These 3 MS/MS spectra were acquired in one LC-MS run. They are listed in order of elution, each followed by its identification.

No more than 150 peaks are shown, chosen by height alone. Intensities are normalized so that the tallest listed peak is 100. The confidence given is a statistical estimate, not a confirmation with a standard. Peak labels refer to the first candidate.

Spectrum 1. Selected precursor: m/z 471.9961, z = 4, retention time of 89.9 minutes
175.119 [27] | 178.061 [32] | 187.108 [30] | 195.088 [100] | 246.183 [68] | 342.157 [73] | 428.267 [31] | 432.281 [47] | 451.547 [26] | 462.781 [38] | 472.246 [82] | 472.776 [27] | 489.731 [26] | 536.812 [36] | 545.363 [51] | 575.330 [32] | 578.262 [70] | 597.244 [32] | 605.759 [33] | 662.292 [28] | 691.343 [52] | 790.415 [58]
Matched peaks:
y2 +VK	246.183
y4 +SV	432.281
y5 +I	545.363
y8^2+ +HEL	462.781
b2 +GH	195.088
b3 +F	342.157
b10-NH3^2+	605.759
b11-NH3^2+	662.292
int SV	187.108
Putative peptide: GHFQNTEFHELISVVK (prob. 0.90)
Molecular formula: C86H129N23O25; Neutral mass: 1883.955 Da

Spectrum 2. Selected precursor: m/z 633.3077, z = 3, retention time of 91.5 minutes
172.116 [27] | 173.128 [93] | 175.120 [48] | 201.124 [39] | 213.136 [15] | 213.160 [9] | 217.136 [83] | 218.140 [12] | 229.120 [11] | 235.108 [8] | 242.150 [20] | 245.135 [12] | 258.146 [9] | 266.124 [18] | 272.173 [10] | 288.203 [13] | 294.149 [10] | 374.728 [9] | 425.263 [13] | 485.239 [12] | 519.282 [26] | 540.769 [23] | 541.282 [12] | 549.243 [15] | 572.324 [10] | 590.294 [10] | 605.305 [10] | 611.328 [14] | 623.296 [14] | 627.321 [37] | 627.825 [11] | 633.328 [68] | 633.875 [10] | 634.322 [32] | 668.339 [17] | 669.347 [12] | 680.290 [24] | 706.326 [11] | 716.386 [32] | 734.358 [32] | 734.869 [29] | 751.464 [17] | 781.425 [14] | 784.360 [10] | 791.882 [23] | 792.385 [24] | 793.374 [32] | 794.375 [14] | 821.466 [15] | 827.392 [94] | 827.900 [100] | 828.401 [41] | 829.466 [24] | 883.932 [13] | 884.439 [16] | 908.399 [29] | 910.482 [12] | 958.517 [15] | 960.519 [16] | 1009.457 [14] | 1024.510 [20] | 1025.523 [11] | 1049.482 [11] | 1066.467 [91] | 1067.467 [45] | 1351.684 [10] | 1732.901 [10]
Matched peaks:
y1 +R	175.120
y8^2+	519.282
y10^2+ +TD	627.321
y12^2+ +VD	734.358
y13^2+ +D	791.882
y14^2+ +A	827.392
y15^2+ +I	883.932
b2 +MI	245.135
b13-H2O^2+	706.326
a2	217.136
a2 iso1	218.140
y10^2+ iso1	627.825
y13^2+ iso1	792.385
y14^2+ iso1	827.900
y14^2+ iso2	828.401
y15^2+ iso1	884.439
Putative peptide: MIADVDTDSPREVFFR (prob. 0.90)
Molecular formula: C83H128N22O27S; Neutral mass: 1896.901 Da
Likely interfering peptide: SLGTDLMNEMR, 2+, precursor 633.80. Ions: b2 201.124, b3 258.146, y4 549.243, y5 680.290, y6 793.374, y7 908.399, y9 1066.467

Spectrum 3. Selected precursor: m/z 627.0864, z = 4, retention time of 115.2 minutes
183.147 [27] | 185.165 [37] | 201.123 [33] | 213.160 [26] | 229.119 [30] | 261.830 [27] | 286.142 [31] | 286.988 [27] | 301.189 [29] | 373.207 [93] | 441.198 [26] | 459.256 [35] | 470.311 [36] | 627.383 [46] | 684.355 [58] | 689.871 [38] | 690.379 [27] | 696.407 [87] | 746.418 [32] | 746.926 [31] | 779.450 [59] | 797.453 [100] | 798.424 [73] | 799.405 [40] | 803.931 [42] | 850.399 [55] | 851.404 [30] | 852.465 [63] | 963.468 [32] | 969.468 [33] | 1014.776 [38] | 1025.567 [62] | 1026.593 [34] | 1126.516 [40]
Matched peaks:
y3 +PEK	373.207
y7	850.399
y8 +L	963.468
y12^2+	684.355
b2 +SI	201.123
b4 +RL	470.311
b6 +PE	696.407
b7 +T	797.453
b9 +ID	1025.567
b7-H2O	779.450
int ID	229.119
int DLG	286.142
y7 iso1	851.404
Putative peptide: SIRLPETIDLGALYLSM(ox)KDPEK (prob. 0.90)
Molecular formula: C111H185N27O36S; Neutral mass: 2504.316 Da

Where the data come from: Sample species: Mus musculus. Enzyme: trypsin. Fragmentation: HCD; instrument: Orbitrap Exploris 480.